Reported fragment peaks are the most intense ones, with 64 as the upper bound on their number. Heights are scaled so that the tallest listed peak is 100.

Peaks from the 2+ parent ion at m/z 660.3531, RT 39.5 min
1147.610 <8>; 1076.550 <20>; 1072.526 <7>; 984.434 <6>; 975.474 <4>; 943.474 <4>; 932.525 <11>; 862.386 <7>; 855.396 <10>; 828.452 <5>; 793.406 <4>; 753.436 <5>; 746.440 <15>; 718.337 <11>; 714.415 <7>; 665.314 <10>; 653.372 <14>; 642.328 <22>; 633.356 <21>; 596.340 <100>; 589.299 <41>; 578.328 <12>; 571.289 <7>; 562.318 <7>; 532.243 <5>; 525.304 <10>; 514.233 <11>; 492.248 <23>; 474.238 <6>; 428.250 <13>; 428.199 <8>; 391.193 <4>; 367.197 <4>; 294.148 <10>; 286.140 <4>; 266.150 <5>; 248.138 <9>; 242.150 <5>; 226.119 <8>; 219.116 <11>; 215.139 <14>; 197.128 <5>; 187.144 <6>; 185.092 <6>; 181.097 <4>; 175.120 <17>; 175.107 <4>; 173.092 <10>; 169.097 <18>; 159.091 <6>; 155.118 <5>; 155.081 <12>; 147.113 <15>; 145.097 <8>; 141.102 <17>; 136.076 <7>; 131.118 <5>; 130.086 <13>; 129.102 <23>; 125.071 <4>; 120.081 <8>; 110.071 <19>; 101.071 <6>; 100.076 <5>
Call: ATAGSWIASQTVK (prob. 99%)
Modifications: none; Chemical formula: C58H94N16O19; Calculated monoisotopic mass: 1318.6881 Da; Precursor error: +2.7 ppm; Explained intensity: 22%; Backbone bonds with an ion: 6 of 12; Protein: Proteasome subunit beta (A0A3Q8QF19); Residues: 96-108
Peaks accounted for: imm(Q) at 101.07, y1-H2O at 129.10, y1-NH3 at 130.09, a2 at 145.10, y1 at 147.11, b2-H2O at 155.08, imm(W) at 159.09, b2 at 173.09, b3-H2O at 226.12, y5 at 562.32, y6 at 633.36, y7 at 746.44, y8 at 932.53, y11 at 1147.61

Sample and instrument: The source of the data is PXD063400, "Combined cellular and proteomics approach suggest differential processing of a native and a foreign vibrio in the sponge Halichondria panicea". Derived from Halichondria panicea. The study compares how cells of the sponge Halichondria panicea respond to a native Vibrio isolate (Hal 281, from the sponge) and a foreign Vibrio isolate (NJ 1, from Nematostella vectensis). Whole sponges were incubated with either isolate or without added bacteria (seawater control) for 30 or 60 min, with 4 individuals per group. Dissociated sponge cell fractions were then analysed by label-free proteomics. Sample details: material: dissociated sponge cells. Protease: trypsin. Instrument: Q Exactive Plus, HCD.